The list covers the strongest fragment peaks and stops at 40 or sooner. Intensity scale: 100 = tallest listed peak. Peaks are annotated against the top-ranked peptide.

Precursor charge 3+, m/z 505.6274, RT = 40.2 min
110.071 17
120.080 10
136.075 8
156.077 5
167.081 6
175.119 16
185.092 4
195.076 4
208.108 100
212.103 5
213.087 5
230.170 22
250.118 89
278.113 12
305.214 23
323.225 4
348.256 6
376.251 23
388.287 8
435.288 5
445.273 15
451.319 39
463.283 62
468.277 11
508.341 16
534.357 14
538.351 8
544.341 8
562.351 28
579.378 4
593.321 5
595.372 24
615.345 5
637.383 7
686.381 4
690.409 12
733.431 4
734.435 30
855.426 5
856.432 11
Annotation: [(451.319, "y1 +K[TMTpro]"), (538.351, "y2 +S"), (595.372, "y3 +G"), (376.251, "b1 +[TMTpro]-A"), (463.283, "b2 +S"), (562.351, "b3 +V"), (690.409, "b4 +Q"), (445.273, "b2-H2O"), (544.341, "b3-H2O"), (348.256, "a1"), (435.288, "a2"), (534.357, "a3"), (305.214, "intact tag")]
Sequence: [TMTpro]-ASVQTEGSK[TMTpro]
Match probability: 0.99
Calculated monoisotopic mass: 1513.8597 Da
Share of listed intensity explained: 39%
Backbone bonds with an ion: 7 of 8
From protein: Protein mono-ADP-ribosyltransferase PARP3 (Parp3, Q3ULW8)
Location: 7-15
Organism: Mus musculus
Observed mass: 1513.860 Da
Order not shown by the fragments: T5-E6

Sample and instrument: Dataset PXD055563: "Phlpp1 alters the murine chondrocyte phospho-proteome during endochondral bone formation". Biological source: Mus musculus. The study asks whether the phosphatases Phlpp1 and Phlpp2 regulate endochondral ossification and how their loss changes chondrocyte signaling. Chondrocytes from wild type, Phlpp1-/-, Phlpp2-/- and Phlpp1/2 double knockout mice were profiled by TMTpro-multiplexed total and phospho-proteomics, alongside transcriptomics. Proteolytic enzyme: trypsin. Instrument = Orbitrap Fusion Lumos.